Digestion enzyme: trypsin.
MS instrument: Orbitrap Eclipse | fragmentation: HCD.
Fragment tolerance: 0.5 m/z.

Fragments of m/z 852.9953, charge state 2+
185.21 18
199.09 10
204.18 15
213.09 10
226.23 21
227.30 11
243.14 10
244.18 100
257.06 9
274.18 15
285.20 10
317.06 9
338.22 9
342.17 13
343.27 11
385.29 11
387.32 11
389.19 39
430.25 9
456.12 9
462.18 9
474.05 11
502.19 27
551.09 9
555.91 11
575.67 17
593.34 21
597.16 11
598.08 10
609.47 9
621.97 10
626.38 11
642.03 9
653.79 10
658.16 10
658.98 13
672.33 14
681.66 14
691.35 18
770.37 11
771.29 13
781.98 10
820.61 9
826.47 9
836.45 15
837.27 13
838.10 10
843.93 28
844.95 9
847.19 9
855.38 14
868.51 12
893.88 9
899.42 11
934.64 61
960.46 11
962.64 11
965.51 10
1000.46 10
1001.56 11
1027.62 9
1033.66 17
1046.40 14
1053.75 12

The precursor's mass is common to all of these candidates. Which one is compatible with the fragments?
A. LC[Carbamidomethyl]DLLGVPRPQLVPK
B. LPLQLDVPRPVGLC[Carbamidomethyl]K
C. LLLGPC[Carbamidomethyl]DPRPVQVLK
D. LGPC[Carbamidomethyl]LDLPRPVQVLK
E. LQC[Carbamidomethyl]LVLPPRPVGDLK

A

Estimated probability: 99%
Matched peaks: 244.18 y2+ | 343.27 y3+ | 934.64 y8+ | 1033.66 y9+ | 658.98 y12++ | 274.18 b2+ | 389.19 b3+ | 502.19 b4+ | 672.33 b6+ | 868.51 b8+ | 843.93 precursor-H2O++